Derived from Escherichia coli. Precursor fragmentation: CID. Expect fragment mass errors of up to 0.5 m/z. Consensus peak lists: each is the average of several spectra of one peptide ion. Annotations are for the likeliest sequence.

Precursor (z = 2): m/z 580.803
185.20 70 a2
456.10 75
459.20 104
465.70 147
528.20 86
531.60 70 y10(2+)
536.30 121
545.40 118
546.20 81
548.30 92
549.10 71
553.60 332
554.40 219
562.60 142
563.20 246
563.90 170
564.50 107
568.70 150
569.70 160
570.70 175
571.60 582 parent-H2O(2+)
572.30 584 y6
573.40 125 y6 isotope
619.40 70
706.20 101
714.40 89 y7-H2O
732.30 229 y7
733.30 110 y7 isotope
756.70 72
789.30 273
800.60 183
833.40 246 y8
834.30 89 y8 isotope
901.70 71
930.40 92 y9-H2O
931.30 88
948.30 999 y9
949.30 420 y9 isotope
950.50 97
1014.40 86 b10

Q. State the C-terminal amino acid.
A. Lysine, written K.

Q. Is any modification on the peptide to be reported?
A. Yep: carbamidomethylation on C5.

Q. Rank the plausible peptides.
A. VIDTC(+57.02)PSGALK, probability 99%